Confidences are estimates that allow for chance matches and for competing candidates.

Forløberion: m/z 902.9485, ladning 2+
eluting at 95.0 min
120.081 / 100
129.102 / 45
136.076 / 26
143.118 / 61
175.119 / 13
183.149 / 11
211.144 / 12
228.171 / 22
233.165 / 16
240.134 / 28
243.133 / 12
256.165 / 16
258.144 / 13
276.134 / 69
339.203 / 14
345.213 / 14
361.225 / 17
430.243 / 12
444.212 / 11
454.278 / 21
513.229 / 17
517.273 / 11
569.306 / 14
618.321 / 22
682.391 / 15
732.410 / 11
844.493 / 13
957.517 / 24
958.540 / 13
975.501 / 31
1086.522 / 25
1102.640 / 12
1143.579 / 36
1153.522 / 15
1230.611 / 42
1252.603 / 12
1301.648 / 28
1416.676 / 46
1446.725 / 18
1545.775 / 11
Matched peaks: y3 at 454.28 | y4 at 569.31 | y5 at 682.39 | y7 at 957.52 | y9 at 1143.58 | y10 at 1230.61 | y11 at 1301.65 | y12 at 1416.68 | b3 at 276.13 | y1-H2O at 129.10 | Imm-F at 120.08
Assignment: AGFIDASGEFQLDH(cam)IK
Estimated confidence: 75%
Precursor neutral mass: 1803.882 Da

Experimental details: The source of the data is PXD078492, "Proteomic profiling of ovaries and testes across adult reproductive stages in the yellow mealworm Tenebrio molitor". The sample was sourced from Tenebrio molitor. Sample conditions: material: ovary; time: 1 days post-eclosion. The proteins had been digested by trypsin. Instrument: Q Exactive HF, HCD.